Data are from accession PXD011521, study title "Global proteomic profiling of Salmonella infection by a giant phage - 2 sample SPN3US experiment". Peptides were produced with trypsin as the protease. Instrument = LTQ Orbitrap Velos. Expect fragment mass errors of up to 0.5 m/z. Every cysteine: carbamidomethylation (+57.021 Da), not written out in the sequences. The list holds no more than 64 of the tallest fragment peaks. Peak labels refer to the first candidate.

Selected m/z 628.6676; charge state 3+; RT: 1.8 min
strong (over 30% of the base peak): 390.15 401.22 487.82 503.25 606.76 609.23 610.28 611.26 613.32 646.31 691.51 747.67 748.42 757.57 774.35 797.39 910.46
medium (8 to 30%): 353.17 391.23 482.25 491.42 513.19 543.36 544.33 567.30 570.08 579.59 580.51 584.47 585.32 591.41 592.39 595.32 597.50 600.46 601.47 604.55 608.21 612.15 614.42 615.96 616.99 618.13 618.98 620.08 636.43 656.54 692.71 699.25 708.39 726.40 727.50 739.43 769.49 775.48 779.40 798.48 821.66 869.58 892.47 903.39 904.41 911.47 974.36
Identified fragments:
390.15,y3
503.25,y4
646.31,y5
774.35,y6
903.39,y7
974.36,y8
487.82,y8++
544.33,y9++
636.43,y11++
757.57,y13++
821.66,y14++
613.32,b5
726.40,b6
797.39,b7
910.46,b8
491.42,b9++
691.51,b12++
747.67,b13++
353.17,b3-H2O
708.39,b6-H2O
779.40,b7-H2O
892.47,b8-H2O
585.32,a5
482.25,b9-H2O++ or b4-H2O
391.23,y3 isotope
614.42,b5 isotope
775.48,y6 isotope
798.48,b7 isotope
904.41,y7 isotope
911.47,b8 isotope
Candidates:
- ELQEIIAIAEQE[Methyl]LNEK (fairly confident, 90%)
Chemical formula: C82H138N20O30
Theoretical neutral mass: 1882.9888 Da
Mass error: -4.1 ppm
Intensity explained: 51%
Cleavages seen: 11 of 15
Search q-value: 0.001
Stretches of unproven order: E1-L2, E4-I5, N14-K16